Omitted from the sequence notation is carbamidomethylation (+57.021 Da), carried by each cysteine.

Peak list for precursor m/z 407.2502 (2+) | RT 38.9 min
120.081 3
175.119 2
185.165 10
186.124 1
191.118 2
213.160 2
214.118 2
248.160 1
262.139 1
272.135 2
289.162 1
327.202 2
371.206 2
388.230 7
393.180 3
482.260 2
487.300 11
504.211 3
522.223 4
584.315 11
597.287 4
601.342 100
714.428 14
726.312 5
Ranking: {"VINVVNR": "99%"}
Theoretical neutral mass: 812.4868 Da
Precursor mass error: -1.2 ppm
Bond coverage: 6 of 6
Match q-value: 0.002
Fragment assignments:
ion	m/z
y1	175.12
a2	185.17
int NV-CO	186.12
b2	213.16
int NV	214.12
y2-NH3	272.14
y2	289.16
b3	327.20
y3-NH3	371.21
y3	388.23
y4	487.30
y5-NH3	584.32
y5	601.34
y6	714.43

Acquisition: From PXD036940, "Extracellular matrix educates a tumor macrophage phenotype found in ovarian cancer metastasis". The analysed material came from Homo sapiens. Peptides were generated by digestion with trypsin. Instrument: Q Exactive.